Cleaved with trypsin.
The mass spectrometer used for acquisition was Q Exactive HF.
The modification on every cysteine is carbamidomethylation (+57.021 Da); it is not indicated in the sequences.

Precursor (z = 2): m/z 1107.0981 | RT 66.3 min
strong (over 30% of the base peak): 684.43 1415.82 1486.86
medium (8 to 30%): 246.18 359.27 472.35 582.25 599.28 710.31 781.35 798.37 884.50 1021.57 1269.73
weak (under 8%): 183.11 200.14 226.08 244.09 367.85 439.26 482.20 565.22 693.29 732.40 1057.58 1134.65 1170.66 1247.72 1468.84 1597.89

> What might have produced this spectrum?
QVENQQAPALLHAEPDLLVK
Probability correct: 99%
Not ruled out: none

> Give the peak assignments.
{"1415.82": "y13", "1486.86": "y14", "684.43": "y6", "781.35": "b7-NH3", "1021.57": "y9", "582.25": "b5-NH3", "710.31": "b6-NH3", "599.28": "b5", "472.35": "y4", "246.18": "y2", "359.27": "y3", "798.37": "b7", "884.50": "y8", "1597.89": "y15-NH3", "226.08": "int. EN-H2O", "1134.65": "y10", "200.14": "a2", "1468.84": "y14-H2O", "244.09": "int. EN"}